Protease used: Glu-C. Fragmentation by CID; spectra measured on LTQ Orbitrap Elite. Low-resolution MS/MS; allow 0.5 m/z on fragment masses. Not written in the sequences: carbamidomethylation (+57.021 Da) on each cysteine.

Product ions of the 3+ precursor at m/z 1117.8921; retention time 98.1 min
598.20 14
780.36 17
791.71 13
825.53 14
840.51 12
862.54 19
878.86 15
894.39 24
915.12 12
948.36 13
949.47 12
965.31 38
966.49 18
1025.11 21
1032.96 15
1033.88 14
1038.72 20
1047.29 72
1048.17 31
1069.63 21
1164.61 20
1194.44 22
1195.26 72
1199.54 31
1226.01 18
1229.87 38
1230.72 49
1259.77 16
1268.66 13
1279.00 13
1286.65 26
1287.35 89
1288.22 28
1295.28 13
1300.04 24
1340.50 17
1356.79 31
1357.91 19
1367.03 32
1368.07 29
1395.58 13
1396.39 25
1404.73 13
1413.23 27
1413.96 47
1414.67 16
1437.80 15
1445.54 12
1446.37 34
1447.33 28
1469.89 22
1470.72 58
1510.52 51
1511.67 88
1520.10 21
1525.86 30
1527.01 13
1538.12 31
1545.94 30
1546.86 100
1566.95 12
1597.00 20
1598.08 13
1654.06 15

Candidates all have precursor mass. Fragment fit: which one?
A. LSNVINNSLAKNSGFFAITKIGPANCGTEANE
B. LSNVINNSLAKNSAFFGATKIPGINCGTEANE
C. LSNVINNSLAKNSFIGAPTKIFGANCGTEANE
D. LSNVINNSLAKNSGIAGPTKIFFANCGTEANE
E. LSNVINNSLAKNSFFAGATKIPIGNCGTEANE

(D)
The number of matched b and y ions is 15 for A, 13 for B, 17 for C, 21 for D and 14 for E.

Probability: 0.99
Ion assignments:
m/z 1047.29: b(21)²⁺
m/z 1510.52: b(29)²⁺
m/z 965.31: y(9)
m/z 1229.87: b(24)²⁺
m/z 1367.03: b(26)²⁺
m/z 1199.54: y(23)²⁺
m/z 1525.86: b(15)
m/z 1545.94: b(30)²⁺
m/z 1413.23: y(27)²⁺
m/z 1286.65: b(25)²⁺
m/z 894.39: y(8)
m/z 1469.89: y(28)²⁺
m/z 1194.44: b(23)²⁺
m/z 1597.00: b(16)
m/z 966.49: y(9) M+1
m/z 780.36: y(7)
m/z 1654.06: b(17)
m/z 878.86: y(16)²⁺
m/z 948.36: y(9)-NH3
m/z 1527.01: b(15) M+1
m/z 1598.08: b(16) M+1
m/z 1395.58: b(27)²⁺
m/z 1268.66: b(12)